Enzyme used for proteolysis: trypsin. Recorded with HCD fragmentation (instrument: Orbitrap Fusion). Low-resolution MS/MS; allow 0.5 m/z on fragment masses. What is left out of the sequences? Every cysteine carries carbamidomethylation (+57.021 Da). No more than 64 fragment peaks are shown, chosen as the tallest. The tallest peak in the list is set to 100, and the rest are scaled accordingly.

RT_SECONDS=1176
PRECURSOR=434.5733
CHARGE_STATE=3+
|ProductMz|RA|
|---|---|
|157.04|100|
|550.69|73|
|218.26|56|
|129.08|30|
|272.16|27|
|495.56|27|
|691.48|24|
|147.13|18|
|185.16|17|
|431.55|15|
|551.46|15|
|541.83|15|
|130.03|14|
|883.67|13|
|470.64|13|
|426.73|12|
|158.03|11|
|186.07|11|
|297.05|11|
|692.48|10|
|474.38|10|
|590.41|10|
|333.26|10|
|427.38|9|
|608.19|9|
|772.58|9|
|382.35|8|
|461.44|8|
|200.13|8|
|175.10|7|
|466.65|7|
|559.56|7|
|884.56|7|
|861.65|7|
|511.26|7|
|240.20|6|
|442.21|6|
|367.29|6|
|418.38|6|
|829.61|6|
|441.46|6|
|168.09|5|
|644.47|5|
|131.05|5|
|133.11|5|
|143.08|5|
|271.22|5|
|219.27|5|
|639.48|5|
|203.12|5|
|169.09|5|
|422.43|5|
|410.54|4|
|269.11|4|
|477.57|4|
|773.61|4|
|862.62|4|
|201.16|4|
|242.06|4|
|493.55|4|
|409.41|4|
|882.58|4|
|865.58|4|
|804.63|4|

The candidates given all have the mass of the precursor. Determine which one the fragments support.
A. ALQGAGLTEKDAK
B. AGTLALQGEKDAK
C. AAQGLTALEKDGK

A. Number of matched b and y ions: 14 for A, 6 for B and 7 for C.

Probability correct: 99%
Peak annotations: 147.13 -> y1 | 157.04 -> a2 or b3²⁺ | 185.16 -> b2 | 218.26 -> y2 | 333.26 -> y3 | 431.55 -> y8²⁺ | 441.46 -> b5 | 461.44 -> y4 | 495.56 -> y10²⁺ | 559.56 -> y11²⁺ | 590.41 -> y5 | 691.48 -> y6 | 692.48 -> y6 isotope | 804.63 -> y7 | 861.65 -> y8 | 862.62 -> y8 isotope